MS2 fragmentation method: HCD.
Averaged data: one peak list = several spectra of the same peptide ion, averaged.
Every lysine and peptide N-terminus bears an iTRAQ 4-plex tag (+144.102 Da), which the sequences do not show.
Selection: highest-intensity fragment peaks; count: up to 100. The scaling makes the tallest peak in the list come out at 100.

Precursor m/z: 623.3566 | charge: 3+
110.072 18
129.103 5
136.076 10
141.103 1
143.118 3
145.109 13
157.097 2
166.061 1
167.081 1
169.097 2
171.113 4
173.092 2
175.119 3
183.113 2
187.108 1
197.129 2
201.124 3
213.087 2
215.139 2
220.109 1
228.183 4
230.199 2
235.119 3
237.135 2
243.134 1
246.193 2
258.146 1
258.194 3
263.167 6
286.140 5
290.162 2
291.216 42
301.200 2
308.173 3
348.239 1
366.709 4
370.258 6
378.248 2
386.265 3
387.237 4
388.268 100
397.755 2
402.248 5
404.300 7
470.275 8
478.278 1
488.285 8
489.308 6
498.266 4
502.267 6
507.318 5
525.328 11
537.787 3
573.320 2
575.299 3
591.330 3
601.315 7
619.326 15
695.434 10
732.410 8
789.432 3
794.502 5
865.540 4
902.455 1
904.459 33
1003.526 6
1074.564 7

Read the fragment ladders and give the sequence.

In neutral form, the 3+ precursor at m/z 623.3566 has a mass of 1867.048 Da.

y series, reading in from the C-terminus, initial value water plus a proton (19.018):
y1 291.216: +272.198 = K(+144.10)
y2 388.268: +97.052 = P
y3 525.328: +137.060 = H
y5 695.434: +170.106 = a gap that may be A + V, or G + L/I (this step gives no order)
y6 794.502: +99.068 = V
y7 865.540: +71.038 = A
Difference between MH+ and the last y ion: 1002.52 = unidentified residues

The b series is read from the N-terminus and starts from a proton (1.007):
b1 258.194: +257.187 = L/I with the terminal +144.10
b2 387.237: +129.043 = E
b3 488.285: +101.048 = T
b4 619.326: +131.041 = M
b5 732.410: +113.084 = L/I
b6 789.432: +57.022 = G
b7 904.459: +115.027 = D
b8 1003.526: +99.067 = V
b9 1074.564: +71.038 = A

Partial sequence: LETMLGDVAV{170.106}HPK. Each L may be isoleucine.

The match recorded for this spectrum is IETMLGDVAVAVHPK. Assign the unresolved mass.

170.106: AV, 170.106 by calculation
Total: 1867.048 Da calculated, 1867.048 Da from the precursor.

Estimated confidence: 99%
Peak labels:
- immonium H, 110.072
- internal LG-28, 143.118
- cleaved tag, 145.109
- internal LG, 171.113
- a1, 230.199
- internal HP, 235.119
- internal VH, 237.135
- b1, 258.194
- y3^2, 263.167
- internal LGD, 286.140
- y1, 291.216
- internal AVH, 308.173
- y2-18, 370.258
- b2, 387.237
- y2, 388.268
- y6^2, 397.755
- b3-18, 470.275
- b3, 488.285
- y3-18, 507.318
- y3, 525.328
- a4, 591.330
- b4-18, 601.315
- b4, 619.326
- y5, 695.434
- b5, 732.410
- b6, 789.432
- y6, 794.502
- y7, 865.540
- b7, 904.459
- b8, 1003.526
- b9, 1074.564